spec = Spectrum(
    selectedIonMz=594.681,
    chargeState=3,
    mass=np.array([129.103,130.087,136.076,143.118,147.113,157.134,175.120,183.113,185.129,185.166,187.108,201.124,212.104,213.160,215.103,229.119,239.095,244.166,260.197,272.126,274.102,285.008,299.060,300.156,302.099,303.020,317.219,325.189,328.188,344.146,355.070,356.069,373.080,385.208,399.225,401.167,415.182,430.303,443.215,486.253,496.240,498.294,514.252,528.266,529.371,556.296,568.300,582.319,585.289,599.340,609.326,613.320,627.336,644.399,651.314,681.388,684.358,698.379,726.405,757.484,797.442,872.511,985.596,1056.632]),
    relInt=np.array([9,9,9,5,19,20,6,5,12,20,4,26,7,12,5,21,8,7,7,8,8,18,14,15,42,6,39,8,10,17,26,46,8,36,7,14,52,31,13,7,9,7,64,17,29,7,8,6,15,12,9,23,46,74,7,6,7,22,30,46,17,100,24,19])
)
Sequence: LVD[+57.0215]ELVALDIDVLGIK
Conf.: possible
Runners-up: LVDE[+57.0215]LVALDIDVLGIK, unlikely
Marked peaks for the first candidate: {"y1 +K": 147.113, "y2 +I": 260.197, "y3 +G": 317.219, "y4 +L": 430.303, "y5 +V": 529.371, "y6 +D": 644.399, "y7 +I": 757.484, "y8 +D": 872.511, "y9 +L": 985.596, "y10 +A": 1056.632, "b2 +LV": 213.160, "b3 +D[+57.0215]": 385.208, "b4 +E": 514.252, "b5 +L": 627.336, "b6 +V": 726.405, "b7 +A": 797.442, "y1-18": 129.103, "y1-17": 130.087, "b4-18": 496.240, "b5-18": 609.326, "a2": 185.166, "a5": 599.340, "internal AL-28": 157.134, "internal AL": 185.129, "internal DV-28": 187.108, "internal LD-28": 201.124, "internal DV": 215.103, "internal LD": 229.119, "internal VD[+57.0215]": 272.126, "internal D[+57.0215]E-28": 274.102, "internal ALD": 300.156, "internal D[+57.0215]E": 302.099, "internal IDV": 328.188, "internal DID": 344.146, "internal VALD": 399.225, "internal VD[+57.0215]E": 401.167, "internal D[+57.0215]EL": 415.182, "internal DIDV": 443.215}

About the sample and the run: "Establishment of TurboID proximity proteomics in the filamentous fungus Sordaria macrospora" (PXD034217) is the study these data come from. Organism of origin: Sordaria macrospora. Experimental condition: material: mycelium; medium: Sordaria Westergaard's medium with 50 nM biotin and 40 mg/L arginine; time: 4 days growth; treatment: biotin boost 10 µM, 30 min; extract: biotin affinity purification (Strep-Tactin). Protein cleavage by trypsin. Acquisition was done on Q Exactive HF. The software merged each recognised isotope cluster into one peak at charge 1.